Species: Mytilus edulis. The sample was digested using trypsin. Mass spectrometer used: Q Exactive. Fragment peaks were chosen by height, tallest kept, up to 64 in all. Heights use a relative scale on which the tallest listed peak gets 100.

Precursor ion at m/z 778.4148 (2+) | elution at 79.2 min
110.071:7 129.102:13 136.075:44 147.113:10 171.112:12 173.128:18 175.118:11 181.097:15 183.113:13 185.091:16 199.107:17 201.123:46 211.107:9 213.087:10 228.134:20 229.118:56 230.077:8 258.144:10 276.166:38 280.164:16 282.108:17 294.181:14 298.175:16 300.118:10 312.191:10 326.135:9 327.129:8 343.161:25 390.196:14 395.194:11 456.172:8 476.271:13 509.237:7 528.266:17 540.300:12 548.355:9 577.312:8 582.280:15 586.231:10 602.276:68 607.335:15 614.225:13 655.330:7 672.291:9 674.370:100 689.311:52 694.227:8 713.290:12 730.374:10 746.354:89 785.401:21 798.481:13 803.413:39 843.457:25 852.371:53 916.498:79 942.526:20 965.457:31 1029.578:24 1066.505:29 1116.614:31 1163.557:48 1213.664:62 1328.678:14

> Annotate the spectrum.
{"147.113": "y1", "476.271": "y4", "674.370": "y6", "803.413": "y7", "916.498": "y8", "1029.578": "y9", "1116.614": "y10", "1213.664": "y11", "607.335": "y11^2+", "228.134": "b2", "343.161": "b3", "129.102": "y1-H2O", "258.144": "y2-H2O", "785.401": "y7-H2O", "211.107": "b2-NH3", "326.135": "b3-NH3", "509.237": "b5-H2O", "280.164": "int PSI-H2O", "282.108": "int DPS-H2O", "298.175": "int PSI", "300.118": "int DPS", "327.129": "int NDP", "528.266": "int PTSIE", "540.300": "int PSIIE"}

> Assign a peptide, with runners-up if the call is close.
{"LNDPSIIEPTSIEK": "99%"}

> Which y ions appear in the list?
y1, y4, y6, y7, y8, y9, y10 and y11.

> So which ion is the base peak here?
The signal at m/z 674.370 is annotated y6: the last 6 residues (PTSIEK), charge 1+.

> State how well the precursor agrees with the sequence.
By calculation the m/z is 778.4143, which means an error of +0.6 ppm.

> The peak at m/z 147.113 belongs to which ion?
The annotation at m/z 147.113 is y1, which stands for the last residue (K), charge 1+.